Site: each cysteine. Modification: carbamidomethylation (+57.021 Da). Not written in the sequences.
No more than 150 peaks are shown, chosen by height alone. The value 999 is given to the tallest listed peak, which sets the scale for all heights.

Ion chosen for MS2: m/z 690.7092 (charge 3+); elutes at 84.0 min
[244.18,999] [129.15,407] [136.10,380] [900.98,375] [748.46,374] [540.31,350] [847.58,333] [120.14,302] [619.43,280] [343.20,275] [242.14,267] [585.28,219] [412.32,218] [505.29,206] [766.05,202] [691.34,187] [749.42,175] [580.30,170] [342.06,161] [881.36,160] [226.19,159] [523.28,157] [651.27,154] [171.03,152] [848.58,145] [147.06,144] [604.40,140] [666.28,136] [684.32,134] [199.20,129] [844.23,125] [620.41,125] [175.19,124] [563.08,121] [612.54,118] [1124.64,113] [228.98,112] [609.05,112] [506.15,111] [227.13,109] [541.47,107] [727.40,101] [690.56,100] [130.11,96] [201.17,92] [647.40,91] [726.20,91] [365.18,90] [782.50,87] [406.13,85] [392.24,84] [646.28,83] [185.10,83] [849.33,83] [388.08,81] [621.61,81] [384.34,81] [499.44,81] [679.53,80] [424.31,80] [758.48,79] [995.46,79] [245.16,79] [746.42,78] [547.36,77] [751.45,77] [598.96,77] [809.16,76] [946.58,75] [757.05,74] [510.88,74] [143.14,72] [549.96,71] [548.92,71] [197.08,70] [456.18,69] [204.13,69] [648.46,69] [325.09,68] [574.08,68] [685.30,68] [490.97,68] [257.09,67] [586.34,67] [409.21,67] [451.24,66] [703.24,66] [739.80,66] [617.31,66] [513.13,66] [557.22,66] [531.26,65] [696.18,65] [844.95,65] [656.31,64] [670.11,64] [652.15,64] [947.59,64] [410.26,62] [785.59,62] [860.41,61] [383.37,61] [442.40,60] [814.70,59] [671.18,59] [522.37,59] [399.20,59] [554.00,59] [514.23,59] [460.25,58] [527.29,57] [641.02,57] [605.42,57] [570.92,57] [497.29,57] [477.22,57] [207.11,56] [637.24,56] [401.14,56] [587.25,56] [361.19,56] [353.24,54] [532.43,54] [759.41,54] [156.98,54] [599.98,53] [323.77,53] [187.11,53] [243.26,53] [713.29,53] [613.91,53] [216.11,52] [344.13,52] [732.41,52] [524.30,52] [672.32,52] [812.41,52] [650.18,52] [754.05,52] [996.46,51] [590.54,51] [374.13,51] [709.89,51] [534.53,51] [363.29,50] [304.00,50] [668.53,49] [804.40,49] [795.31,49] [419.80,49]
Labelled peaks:
  129.15 y1-H2O
  136.10 Y immonium
  147.06 y1
  226.19 y2-H2O
  242.14 b2
  244.18 y2
  343.20 y3
  412.32 b4
  424.31 y7++
  522.37 b5-H2O
  523.28 b5-NH3
  524.30 b5-NH3 iso1
  540.31 b5
  541.47 b5 iso1
  563.08 b11++
  612.54 b12++
  619.43 y5 or b6-H2O
  748.46 y6
  766.05 y14++
  847.58 y7
  848.58 y7 iso1
  946.58 y8
  995.46 b10
  996.46 b10 iso1
  1124.64 b11
ID: KIGIQPEDGGEVVEYLVPK (0.99)
Modifications: none; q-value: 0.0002; Neutral mass: 2069.106 Da

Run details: The study's record names Rhizobium sp. Leaf68 and Sphingomonas sp. Leaf257. Digestion: trypsin. Instrument used: Orbitrap Fusion. Fragmentation used: HCD. MS2 resolution: low (0.5 m/z tolerance).